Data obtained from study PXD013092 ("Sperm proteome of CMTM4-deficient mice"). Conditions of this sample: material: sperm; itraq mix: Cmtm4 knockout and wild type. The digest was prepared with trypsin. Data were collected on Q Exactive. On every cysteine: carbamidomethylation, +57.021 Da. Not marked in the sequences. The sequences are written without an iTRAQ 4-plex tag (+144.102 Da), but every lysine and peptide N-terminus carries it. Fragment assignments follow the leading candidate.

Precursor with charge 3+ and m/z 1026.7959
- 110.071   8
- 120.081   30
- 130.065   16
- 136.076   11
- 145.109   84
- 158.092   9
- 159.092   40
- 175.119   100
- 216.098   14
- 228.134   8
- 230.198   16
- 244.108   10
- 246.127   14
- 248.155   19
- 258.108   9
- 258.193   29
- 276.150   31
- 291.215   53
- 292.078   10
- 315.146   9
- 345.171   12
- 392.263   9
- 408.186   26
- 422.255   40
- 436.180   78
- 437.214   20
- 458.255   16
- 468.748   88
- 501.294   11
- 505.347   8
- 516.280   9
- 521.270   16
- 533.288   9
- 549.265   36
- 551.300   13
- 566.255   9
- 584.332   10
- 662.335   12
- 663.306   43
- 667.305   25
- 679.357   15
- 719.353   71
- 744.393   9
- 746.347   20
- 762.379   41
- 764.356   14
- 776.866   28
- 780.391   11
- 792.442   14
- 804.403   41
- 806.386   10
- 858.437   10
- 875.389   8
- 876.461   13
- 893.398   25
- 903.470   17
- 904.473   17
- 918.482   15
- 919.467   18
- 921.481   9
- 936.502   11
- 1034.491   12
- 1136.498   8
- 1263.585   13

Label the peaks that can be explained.
120.081 [imm. F], 145.109 [intact tag], 158.092 [y1-NH3], 159.092 [imm. W], 175.119 [y1], 216.098 [int. NT], 228.134 [int. IN], 244.108 [int. WG], 248.155 [a1], 276.150 [b1], 315.146 [int. WGA], 408.186 [a2], 436.180 [b2], 437.214 [y3], 468.748 [y7++], 521.270 [a3], 549.265 [b3], 566.255 [y4], 663.306 [b4], 667.305 [y5], 719.353 [y12++], 746.347 [b5-H2O], 764.356 [b5], 776.866 [y13++], 806.386 [y6-NH3], 875.389 [b6-H2O], 893.398 [b6], 918.482 [y7-H2O], 919.467 [y7-NH3], 1034.491 [y8-NH3], 1136.498 [b8]

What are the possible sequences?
{"MCINTEWGAFGDDGSLEDIRTEFDR": "99%"}

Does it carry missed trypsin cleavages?
Yes, 1: after R20.

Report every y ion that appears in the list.
y1, y3, y4, y5, y7, y12 and y13.

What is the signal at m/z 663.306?
m/z 663.306 is b4: the first 4 residues (MCIN), charge 1+.

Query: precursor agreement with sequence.
Computed m/z 1026.7945, giving +1.4 ppm error.